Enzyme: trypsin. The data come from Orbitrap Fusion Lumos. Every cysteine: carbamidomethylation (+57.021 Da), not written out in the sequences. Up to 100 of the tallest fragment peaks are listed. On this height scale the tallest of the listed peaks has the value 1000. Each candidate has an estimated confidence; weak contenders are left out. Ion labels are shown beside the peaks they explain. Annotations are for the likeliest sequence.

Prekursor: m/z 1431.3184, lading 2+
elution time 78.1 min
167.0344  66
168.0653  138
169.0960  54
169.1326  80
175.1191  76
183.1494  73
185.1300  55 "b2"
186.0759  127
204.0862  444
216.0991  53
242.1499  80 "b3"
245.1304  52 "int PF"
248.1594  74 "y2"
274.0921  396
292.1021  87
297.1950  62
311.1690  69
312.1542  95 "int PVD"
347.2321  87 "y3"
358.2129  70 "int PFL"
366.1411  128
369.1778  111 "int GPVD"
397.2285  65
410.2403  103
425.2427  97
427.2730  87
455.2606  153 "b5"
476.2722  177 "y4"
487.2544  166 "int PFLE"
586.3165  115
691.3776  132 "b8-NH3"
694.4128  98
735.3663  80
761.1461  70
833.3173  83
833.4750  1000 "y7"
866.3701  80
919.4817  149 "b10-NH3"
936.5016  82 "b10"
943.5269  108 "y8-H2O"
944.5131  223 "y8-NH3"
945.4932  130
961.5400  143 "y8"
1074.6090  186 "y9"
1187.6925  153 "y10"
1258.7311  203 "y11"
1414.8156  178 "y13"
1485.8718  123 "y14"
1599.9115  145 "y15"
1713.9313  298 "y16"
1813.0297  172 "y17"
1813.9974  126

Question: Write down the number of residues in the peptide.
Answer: Peptide length = 28 residues.

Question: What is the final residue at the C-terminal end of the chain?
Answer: Lysine, symbol K.

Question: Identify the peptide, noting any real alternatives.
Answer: ALGNVGPVDLLVNNAGVALLQPFLEVTK, almost certain, 99%

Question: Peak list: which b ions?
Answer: b2, b3, b5 and b10.

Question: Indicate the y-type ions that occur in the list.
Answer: y2, y3, y4, y7, y8, y9, y10, y11, y13, y14, y15, y16 and y17.